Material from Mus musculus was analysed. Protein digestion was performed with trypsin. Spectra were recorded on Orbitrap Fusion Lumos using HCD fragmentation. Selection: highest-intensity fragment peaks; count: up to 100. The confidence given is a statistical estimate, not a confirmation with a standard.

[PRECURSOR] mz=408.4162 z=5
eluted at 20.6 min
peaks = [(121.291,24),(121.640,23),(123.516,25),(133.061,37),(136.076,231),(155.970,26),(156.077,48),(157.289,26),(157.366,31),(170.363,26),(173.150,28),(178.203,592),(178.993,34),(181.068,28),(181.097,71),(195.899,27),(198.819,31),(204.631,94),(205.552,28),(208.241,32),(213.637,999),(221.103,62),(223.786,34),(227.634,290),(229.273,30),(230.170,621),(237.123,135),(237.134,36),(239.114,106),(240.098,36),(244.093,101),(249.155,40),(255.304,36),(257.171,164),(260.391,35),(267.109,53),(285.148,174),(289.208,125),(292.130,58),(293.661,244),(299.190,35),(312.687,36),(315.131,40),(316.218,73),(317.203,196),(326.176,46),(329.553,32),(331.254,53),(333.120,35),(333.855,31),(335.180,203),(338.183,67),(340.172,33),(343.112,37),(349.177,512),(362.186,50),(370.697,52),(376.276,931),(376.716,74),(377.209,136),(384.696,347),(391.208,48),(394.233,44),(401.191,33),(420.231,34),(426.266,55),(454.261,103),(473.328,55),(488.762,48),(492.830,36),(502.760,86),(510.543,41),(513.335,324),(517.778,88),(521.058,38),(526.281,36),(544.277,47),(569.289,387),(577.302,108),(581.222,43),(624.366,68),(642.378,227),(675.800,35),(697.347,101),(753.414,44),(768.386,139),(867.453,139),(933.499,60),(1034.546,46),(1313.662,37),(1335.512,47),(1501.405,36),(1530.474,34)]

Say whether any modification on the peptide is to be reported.
The answer is yes: a TMT 6/10/11-plex tag on the N-terminus and a TMT 6/10/11-plex tag on K13.

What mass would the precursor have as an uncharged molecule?
The value is 2037.045 Da, the product of (m/z − 1.00728) and 5.

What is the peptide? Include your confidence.
(tmt)-SHDQAVHTYQEHK(tmt) (very strong, 99%)

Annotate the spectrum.
136.076 is imm(Y), 221.103 is int(HT-H2O), 227.634 is b2 2+, 230.170 is cleaved tag, 237.134 is int(VH), 239.114 is int(HT), 244.093 is int(DQ), 257.171 is y2 2+, 267.109 is int(EH), 285.148 is b3 2+, 289.208 is a1, 292.130 is int(YQ), 312.687 is y3-H2O 2+, 315.131 is int(DQA), 317.203 is b1, 338.183 is int(VHT), 340.172 is b4-H2O 2+, 349.177 is b4 2+, 376.276 is y1, 376.716 is y4-H2O 2+, 377.209 is y4-NH3 2+, 384.696 is b5 2+, 391.208 is y7 3+, 426.266 is a2, 454.261 is b2, 502.760 is b7 2+, 513.335 is y2, 517.778 is y6 2+, 544.277 is b8-H2O 2+, 569.289 is b3, 577.302 is y7-H2O 2+, 624.366 is y3-H2O, 642.378 is y3, 697.347 is b4, 753.414 is y4-NH3, 768.386 is b5, 867.453 is b6, 933.499 is y5, 1034.546 is y6

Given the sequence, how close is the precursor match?
A theoretical m/z of 408.4160 puts the error at +0.6 ppm.

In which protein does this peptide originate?
Leukotriene A-4 hydrolase (Lta4h, P24527), residues 581 to 593.

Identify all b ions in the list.
b1, b2, b3, b4, b5, b6 and b7.